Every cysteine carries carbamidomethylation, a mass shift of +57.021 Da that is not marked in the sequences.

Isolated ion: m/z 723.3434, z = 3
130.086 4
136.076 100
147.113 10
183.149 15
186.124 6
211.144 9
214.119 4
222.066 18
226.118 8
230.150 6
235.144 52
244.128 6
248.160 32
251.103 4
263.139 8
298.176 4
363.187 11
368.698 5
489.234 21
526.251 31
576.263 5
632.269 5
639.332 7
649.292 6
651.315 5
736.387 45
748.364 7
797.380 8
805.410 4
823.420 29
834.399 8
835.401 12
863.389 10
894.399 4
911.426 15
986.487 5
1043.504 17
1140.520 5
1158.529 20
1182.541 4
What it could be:
#1 YVDKYGANVDGYSPIYDTK (prob. 0.99)
Modified residues: none | Molecular formula: C99H142N22O33 | Theoretical neutral mass: 2167.0110 Da | Mass error: -1.2 ppm | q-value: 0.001 | Protein's organism: Cajanus cajan | Observed mass: 2167.008 Da | Residues the ladder does not order: Y1-V2, D3-A7
Interpreted peaks: 130.09 (y1-NH3); 136.08 (immonium Y); 147.11 (y1); 183.15 (int PI-CO); 186.12 (int NV-CO); 211.14 (int PI); 214.12 (int NV); 230.15 (y2-H2O); 235.14 (a2); 244.13 (int DK); 248.16 (y2); 251.10 (int YS); 263.14 (b2); 298.18 (int SPI); 363.19 (y3); 368.70 (y6 2+); 489.23 (b4-NH3); 526.25 (y4); 639.33 (y5); 651.32 (b5-H2O); 736.39 (y6); 797.38 (b7); 805.41 (y7-H2O); 823.42 (y7); 894.40 (b8-NH3); 911.43 (b8); 986.49 (y8); 1043.50 (y9); 1140.52 (y10-H2O); 1158.53 (y10); 1182.54 (b11)

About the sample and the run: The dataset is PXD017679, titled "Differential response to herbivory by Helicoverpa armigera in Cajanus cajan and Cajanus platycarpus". The analysed material came from Cajanus cajan. Experimental condition: material: leaf. The enzyme used for digestion was trypsin. The spectra were recorded on Q Exactive HF.